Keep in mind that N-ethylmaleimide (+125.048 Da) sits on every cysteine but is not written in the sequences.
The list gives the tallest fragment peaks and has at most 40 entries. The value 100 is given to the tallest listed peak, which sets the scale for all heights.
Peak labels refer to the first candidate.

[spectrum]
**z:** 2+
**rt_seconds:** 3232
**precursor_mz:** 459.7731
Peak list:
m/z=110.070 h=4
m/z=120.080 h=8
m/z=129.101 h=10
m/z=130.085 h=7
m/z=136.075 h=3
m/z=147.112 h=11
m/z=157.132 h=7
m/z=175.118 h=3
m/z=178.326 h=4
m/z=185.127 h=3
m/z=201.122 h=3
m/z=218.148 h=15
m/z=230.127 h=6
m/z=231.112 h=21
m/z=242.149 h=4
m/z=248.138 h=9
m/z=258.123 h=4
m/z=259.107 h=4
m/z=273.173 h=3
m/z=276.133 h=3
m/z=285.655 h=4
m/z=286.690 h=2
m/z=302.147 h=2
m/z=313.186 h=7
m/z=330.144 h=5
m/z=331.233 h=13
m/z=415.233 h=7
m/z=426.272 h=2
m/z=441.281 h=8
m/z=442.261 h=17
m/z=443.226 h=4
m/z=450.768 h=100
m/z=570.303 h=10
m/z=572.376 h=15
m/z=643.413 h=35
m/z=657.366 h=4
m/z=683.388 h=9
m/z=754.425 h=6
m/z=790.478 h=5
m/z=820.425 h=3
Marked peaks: {"y1": 147.112, "y2": 218.148, "y3": 331.233, "y5": 572.376, "y5^2": 286.690, "y6": 643.413, "y7": 790.478, "b2": 276.133, "y1-H2O": 129.101, "y1-NH3": 130.085, "y2-NH3": 201.122, "y4-H2O": 441.281, "y4-NH3": 442.261, "b2-H2O": 258.123, "b2-NH3": 259.107, "b3-NH3": 330.144, "b4-NH3": 443.226, "b5-H2O": 570.303, "b6-H2O": 683.388, "b7-H2O": 754.425, "a2": 248.138, "parent-H2O^2": 450.768, "internal-AI-CO": 157.132, "internal-AI": 185.127, "internal-IQ": 242.149, "internal-AIQ": 313.186, "internal-AIQL": 426.272, "imm F": 120.080}
Possible sequences: {"QFAIQLAK": "99%"}
Chemical formula: C43H71N11O11 | Monoisotopic mass: 917.5335 Da | Explained intensity: 84% | Neutral mass: 917.532 Da | Stretches of unproven order: I4-Q5

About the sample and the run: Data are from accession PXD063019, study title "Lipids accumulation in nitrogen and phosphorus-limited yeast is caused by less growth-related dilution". Species listed for the study: Yarrowia lipolytica and Rhodotorula toruloides. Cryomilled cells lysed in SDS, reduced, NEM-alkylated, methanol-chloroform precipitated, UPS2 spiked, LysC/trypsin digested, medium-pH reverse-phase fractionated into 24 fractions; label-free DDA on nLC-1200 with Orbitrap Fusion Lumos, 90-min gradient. The sample: strain: IFO0880; material: cells; method: label-free data-dependent acquisition, Orbitrap Fusion Lumos. Digestion enzyme: trypsin. Fragmentation = HCD.